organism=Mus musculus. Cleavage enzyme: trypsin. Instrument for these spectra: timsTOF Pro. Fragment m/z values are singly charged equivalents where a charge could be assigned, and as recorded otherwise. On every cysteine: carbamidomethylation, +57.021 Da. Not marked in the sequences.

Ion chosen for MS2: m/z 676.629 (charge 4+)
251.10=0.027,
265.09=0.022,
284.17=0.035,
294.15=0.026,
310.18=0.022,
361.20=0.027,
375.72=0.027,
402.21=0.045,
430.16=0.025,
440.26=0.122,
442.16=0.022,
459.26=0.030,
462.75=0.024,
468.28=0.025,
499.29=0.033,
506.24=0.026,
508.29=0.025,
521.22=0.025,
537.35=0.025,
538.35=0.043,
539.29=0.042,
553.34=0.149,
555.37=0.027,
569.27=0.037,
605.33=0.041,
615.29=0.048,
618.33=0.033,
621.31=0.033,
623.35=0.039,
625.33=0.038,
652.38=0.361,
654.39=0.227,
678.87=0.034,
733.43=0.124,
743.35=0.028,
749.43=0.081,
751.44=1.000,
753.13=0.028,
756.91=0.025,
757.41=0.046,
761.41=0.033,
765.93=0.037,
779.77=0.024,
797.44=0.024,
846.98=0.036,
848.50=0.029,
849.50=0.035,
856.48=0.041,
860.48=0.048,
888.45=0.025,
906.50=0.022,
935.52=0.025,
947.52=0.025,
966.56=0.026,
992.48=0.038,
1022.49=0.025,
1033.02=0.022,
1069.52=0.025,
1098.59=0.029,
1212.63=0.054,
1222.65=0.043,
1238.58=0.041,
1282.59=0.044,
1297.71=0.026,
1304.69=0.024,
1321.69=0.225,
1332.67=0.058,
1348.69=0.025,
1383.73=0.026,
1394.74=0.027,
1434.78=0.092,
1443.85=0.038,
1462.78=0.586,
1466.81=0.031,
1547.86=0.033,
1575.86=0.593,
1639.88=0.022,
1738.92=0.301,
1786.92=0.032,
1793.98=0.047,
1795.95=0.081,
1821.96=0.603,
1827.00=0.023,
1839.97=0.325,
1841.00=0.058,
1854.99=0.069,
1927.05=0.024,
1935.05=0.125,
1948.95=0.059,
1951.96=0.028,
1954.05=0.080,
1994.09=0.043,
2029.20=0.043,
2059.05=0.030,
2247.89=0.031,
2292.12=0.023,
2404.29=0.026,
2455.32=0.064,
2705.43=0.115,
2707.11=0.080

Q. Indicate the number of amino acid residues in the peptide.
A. 24 amino acid residues.

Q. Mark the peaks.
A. 284.17 [y2 +HK], 440.26 [y4 +GV], 553.34 [y5 +L], 654.39 [y6 +T], 751.44 [y7 +P], 537.35 [b5], 652.38 [b6 +D], 749.43 [b7 +P], 848.50 [b8 +V], 935.52 [b9 +S], 1098.59 [b10 +Y], 1212.63 [b11 +N], 1462.78 [b13 +HI], 1575.86 [b14 +L], 1738.92 [b15 +Y], 1839.97 [b16 +T], 733.43 [y7-H2O], 459.26 [b9-H2O²⁺], 1332.67 [b12-NH3], 1821.96 [b16-H2O], 1935.05 [b17-H2O], 1434.78 [a13], 1547.86 [a14], 251.10 [SY internal]

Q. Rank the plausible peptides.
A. LGRPLDPVSYNHILYTLPTLGVHK
Assignment confidence: firm, 99%

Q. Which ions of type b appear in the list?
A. b5, b6, b7, b8, b9, b10, b11, b13, b14, b15 and b16.

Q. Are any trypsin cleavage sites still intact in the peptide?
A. No.

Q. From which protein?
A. Focadhesin (Focad, A2AKG8), residues 497 to 520.

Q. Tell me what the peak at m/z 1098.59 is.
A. mz=1098.59; ion=b10; description=the first 10 residues (LGRPLDPVSY), charge 1+